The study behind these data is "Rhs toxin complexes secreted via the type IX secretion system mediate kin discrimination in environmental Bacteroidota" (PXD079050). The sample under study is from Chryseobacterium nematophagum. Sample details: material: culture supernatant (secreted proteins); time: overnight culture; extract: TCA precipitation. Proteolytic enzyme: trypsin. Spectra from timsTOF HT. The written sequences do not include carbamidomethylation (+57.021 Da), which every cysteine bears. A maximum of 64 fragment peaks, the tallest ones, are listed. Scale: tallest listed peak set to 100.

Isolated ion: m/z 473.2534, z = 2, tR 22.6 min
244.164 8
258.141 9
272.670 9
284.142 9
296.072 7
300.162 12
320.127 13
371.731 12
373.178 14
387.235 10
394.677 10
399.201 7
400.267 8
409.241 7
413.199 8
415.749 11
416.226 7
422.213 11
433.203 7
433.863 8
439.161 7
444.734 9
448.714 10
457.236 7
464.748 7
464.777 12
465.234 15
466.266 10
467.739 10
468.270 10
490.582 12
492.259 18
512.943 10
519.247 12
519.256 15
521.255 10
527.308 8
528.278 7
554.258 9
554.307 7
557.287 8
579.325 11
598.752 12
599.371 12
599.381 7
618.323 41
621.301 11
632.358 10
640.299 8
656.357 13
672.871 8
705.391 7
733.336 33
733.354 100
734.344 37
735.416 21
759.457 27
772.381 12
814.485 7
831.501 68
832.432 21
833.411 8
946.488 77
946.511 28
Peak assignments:
y6 733.354
y5 618.323
y7 832.432
y4 519.256
y3-NH3 373.178
b4-H2O 409.241
precursor-NH3 2+ 464.748
Candidate peptides:
  LVDVETNR (very strong)
Modified residues: none
Molecular formula: C39H68N12O15
Monoisotopic mass: 944.4927 Da
Precursor error: -0.5 ppm
Bond coverage: 4 of 7
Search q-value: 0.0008
Source protein: NADH-quinone oxidoreductase subunit I (nuoI, A0A3M7LFL3)
Position in protein: 144-151
Precursor neutral mass: 944.492 Da
Residues whose order the peaks leave open: E5-R8